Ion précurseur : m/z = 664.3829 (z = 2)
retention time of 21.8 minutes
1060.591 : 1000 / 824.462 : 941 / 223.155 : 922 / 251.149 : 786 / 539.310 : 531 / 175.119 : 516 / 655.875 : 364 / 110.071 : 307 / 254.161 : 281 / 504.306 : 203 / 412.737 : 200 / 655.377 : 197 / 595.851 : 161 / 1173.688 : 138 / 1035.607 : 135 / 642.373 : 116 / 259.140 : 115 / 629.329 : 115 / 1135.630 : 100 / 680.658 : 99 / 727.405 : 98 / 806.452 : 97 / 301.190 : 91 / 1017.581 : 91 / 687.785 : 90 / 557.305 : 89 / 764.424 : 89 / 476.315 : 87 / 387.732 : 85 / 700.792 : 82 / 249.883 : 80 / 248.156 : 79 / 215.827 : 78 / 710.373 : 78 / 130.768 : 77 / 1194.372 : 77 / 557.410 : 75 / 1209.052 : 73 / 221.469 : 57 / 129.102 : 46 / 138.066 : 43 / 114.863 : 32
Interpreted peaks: H immonium (110.071); y1 (175.119); a2 (223.155); b2 (251.149); int PR (254.161); y2-NH3 (259.140); y8++ (412.737); b4 (504.306); y10++ (539.310); y11++ (595.851); p-H2O++ (655.377); p-NH3++ (655.875); y7-NH3 (710.373); y7 (727.405); y8-H2O (806.452); y8 (824.462); y10-NH3 (1060.591); b11-H2O (1135.630); y11-NH3 (1173.688)
Call: HLPRPPPSAVTR
Posterior probability: 90%
Other candidates: n/a
Calculated mass: 1326.7521 Da
Matched intensity: 79%
Bonds covered: 5 of 11
Residues whose order the peaks leave open: P3-R4, P6-T11

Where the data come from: Dissociation method: HCD. Origin: chemical peptide synthesis.